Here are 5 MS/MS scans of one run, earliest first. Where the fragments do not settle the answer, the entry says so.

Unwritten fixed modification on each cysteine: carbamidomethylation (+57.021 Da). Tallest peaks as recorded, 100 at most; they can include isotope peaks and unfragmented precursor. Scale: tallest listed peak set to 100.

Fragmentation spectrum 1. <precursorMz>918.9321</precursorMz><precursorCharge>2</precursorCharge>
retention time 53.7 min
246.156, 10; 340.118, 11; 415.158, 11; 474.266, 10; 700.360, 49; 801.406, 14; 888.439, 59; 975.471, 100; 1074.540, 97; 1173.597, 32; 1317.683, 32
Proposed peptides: {"SGSGSGSGSVVSSTPEEVAR": "90%"}
Precursor error: -0.0 ppm
Cleavages seen: 8 of 19
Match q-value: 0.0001
Taxon: Plasmodium berghei
Identified fragments: 246.156 (y2) | 474.266 (y4) | 700.360 (y6) | 801.406 (y7) | 888.439 (y8) | 975.471 (y9) | 1074.540 (y10) | 1173.597 (y11) | 415.158 (b6-H2O)

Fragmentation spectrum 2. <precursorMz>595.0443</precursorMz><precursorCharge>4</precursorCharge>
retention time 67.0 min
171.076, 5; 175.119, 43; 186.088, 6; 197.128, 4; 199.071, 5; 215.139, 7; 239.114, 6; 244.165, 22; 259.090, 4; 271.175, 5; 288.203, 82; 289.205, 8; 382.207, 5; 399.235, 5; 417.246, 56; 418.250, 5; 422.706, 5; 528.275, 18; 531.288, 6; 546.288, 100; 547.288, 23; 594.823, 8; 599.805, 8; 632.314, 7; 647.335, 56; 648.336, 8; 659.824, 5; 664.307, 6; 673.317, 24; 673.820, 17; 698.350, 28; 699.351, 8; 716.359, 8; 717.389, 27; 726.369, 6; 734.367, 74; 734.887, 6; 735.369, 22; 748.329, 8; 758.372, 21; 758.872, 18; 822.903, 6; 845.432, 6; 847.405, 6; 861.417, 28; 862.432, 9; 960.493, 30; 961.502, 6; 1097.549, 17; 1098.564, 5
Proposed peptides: {"LGQYRNEVHTM[Oxidation]LGQSTEEIR": "99%"}
Precursor error: -0.5 ppm
Cleavages seen: 12 of 19
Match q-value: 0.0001
Identified fragments: 175.119 (y1) | 288.203 (y2) | 417.246 (y3) | 546.288 (y4) | 647.335 (y5) | 734.367 (y6) | 862.432 (y7) | 861.417 (b7) | 960.493 (b8) | 1097.549 (b9) | 599.805 (b10(2+)) | 673.317 (b11(2+)) | 758.372 (b13(2+)) | 399.235 (y3-H2O) | 528.275 (y4-H2O) | 716.359 (y6-H2O) | 664.307 (b11-H2O(2+)) | 271.175 (a3) | 186.088 (int GQ) | 239.114 (int HT) | 259.090 (int EE) | 289.205 (y2 13C) | 418.250 (y3 13C) | 547.288 (y4 13C) | 648.336 (y5 13C) | 673.820 (b11(2+) 13C) | 735.369 (y6 13C) | 758.872 (b13(2+) 13C) | 961.502 (b8 13C)

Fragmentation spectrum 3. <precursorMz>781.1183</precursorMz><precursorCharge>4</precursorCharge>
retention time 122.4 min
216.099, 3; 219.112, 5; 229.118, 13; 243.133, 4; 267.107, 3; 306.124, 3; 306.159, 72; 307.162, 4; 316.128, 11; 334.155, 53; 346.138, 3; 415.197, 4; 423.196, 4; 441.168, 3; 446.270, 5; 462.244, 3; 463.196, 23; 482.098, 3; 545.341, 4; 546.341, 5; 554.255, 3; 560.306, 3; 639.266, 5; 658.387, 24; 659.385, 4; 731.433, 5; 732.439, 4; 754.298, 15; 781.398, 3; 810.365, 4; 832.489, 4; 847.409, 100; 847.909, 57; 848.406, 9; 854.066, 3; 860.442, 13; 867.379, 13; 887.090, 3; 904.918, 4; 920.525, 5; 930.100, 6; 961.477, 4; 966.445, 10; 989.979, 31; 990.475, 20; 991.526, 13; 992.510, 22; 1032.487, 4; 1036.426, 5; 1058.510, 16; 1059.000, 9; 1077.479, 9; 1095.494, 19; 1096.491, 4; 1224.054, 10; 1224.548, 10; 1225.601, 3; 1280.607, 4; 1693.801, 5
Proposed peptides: {"FWEVISDEHGIDPSGTYRGDSDLQLER": "90%"}
Precursor error: +0.5 ppm
Cleavages seen: 12 of 26
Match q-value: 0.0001
Taxon: Plasmodium berghei
Identified fragments: 658.387 (y5) | 860.442 (y7) | 1032.487 (y9) | 1693.801 (y15) | 847.409 (y15(2+)) | 904.918 (y16(2+)) | 961.477 (y17(2+)) | 989.979 (y18(2+)) | 1058.510 (y19(2+)) | 1224.054 (y22(2+)) | 1280.607 (y23(2+)) | 854.066 (y23(3+)) | 887.090 (y24(3+)) | 930.100 (y25(3+)) | 334.155 (b2) | 463.196 (b3) | 306.159 (a2) | 229.118 (int EV) | 243.133 (int LE) | 267.107 (int EH) | 316.128 (int WE) | 415.197 (int WEV) | 423.196 (int HGID) | 307.162 (a2 13C) | 659.385 (y5 13C) | 847.909 (y15(2+) 13C) | 848.406 (y15(2+) 13C2) | 990.475 (y18(2+) 13C) | 1224.548 (y22(2+) 13C)

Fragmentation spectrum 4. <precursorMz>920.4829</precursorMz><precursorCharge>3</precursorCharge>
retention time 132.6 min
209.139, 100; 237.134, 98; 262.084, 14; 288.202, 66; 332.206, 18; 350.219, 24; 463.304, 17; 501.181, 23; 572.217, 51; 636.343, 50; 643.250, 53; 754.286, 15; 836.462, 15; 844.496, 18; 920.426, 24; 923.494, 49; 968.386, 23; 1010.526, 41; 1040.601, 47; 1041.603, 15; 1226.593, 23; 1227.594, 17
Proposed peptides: {"HVIIIMTDGLHNM[Oxidation]GGNPVTVIQDIR": "80%", "HVIIIM[Oxidation]TDGLHNMGGNPVTVIQDIR": "10%"}
Identified fragments for the leading candidate: 288.202 (y2) | 844.496 (y7) | 1040.601 (y9) | 237.134 (b2) | 350.219 (b3) | 463.304 (b4) | 923.494 (b8) | 332.206 (b3-H2O) | 209.139 (a2) | 262.084 (int NM[Oxidation]) | 1041.603 (y9 13C)

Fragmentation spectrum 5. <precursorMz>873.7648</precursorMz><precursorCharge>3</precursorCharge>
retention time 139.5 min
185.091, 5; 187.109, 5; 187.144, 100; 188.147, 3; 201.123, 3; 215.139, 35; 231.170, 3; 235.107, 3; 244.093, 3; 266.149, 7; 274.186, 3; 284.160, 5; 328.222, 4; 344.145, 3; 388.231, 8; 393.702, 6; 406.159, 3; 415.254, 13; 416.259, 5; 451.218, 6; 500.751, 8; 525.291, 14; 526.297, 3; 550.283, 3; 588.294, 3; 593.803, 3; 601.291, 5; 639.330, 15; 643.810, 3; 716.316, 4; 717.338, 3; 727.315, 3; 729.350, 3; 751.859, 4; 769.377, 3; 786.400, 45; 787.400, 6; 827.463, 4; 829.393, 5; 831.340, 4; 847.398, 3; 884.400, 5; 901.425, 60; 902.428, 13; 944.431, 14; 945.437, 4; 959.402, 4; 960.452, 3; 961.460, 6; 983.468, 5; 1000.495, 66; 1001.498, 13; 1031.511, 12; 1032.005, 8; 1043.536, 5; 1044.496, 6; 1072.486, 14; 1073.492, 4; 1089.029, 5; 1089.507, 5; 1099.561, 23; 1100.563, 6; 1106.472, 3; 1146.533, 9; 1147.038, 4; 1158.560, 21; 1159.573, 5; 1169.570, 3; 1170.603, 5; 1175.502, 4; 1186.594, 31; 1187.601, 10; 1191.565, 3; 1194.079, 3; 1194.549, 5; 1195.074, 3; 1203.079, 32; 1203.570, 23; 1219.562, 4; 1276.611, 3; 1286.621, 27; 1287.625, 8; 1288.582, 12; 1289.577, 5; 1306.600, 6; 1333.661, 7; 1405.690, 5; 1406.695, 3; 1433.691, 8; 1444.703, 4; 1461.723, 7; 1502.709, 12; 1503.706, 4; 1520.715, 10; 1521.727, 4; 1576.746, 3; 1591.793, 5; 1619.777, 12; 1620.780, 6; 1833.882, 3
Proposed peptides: {"TILDDLRTDDQFSVVDFNHNVR": "99%"}
Precursor error: +0.0 ppm
Cleavages seen: 17 of 21
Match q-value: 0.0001
Identified fragments: 274.186 (y2) | 388.231 (y3) | 525.291 (y4) | 639.330 (y5) | 786.400 (y6) | 393.702 (y6(2+)) | 901.425 (y7) | 451.218 (y7(2+)) | 1000.495 (y8) | 500.751 (y8(2+)) | 1099.561 (y9) | 550.283 (y9(2+)) | 1186.594 (y10) | 593.803 (y10(2+)) | 1333.661 (y11) | 1461.723 (y12) | 1576.746 (y13) | 1031.511 (y17(2+)) | 1089.029 (y18(2+)) | 1146.533 (y19(2+)) | 1203.079 (y20(2+)) | 215.139 (b2) | 328.222 (b3) | 827.463 (b7) | 1043.536 (b9) | 1158.560 (b10) | 1286.621 (b11) | 643.810 (b11(2+)) | 1433.691 (b12) | 1520.715 (b13) | 1619.777 (b14) | 1833.882 (b16) | 769.377 (y6-NH3) | 884.400 (y7-NH3) | 983.468 (y8-NH3) | 1169.570 (y10-NH3) | 1444.703 (y12-NH3) | 1194.079 (y20-H2O(2+)) | 1194.549 (y20-NH3(2+)) | 1502.709 (b13-H2O) | 751.859 (b13-H2O(2+)) | 187.144 (a2) | 1405.690 (a12) | 1591.793 (a14) | 187.109 (int SV) | 235.107 (int FS) | 244.093 (int DQ) | 344.145 (int LDD) | 188.147 (a2 13C) | 526.297 (y4 13C) | 787.400 (y6 13C) | 902.428 (y7 13C) | 1001.498 (y8 13C) | 1032.005 (y17(2+) 13C) | 1100.563 (y9 13C) | 1147.038 (y19(2+) 13C) | 1159.573 (b10 13C) | 1187.601 (y10 13C) | 1287.625 (b11 13C) | 1406.695 (a12 13C) | 1503.706 (b13-H2O 13C) | 1521.727 (b13 13C) | 1620.780 (b14 13C)

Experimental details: Digestion was done with trypsin. The data come from Q Exactive Plus.